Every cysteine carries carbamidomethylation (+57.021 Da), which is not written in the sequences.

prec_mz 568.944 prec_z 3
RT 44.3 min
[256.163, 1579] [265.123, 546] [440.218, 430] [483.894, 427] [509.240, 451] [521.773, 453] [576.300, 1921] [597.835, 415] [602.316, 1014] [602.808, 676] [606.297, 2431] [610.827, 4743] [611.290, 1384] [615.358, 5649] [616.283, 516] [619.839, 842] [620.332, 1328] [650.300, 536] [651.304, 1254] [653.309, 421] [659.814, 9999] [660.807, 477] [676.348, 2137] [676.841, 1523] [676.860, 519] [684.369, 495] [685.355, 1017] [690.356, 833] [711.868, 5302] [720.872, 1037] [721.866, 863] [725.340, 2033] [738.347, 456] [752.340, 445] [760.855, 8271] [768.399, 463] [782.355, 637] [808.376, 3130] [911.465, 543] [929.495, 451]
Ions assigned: 256.16 is b3 | 483.89 is y12(3+) | 610.83 is y11-98(2+) | 611.29 is y10(2+) | 615.36 is y5 | 651.30 is y11-17(2+) | 659.81 is y11(2+) | 676.35 is y12-98(2+) | 711.87 is y13-98(2+) | 725.34 is y12(2+) | 752.34 is y13-17(2+) | 760.86 is y13(2+) | 768.40 is y14-98(2+) | 782.36 is y6
Proposed sequence: ALAMPGRPES(ph)PPVFR
Confidence: 99%
Not ruled out: n/a
Mods: phosphorylation on S10; Matched intensity: 66%; Cleavages seen: 6 of 14; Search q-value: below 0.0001; Protein match: KN motif and ankyrin repeat domain-containing protein 2 (KANK2, Q63ZY3); Residues: 366-380; Residues the ladder does not order: A1-L2, G6-E9, P11-R15

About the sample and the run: Taxon: Homo sapiens. Protease for the digest: trypsin. The mass spectrometer was autoflex.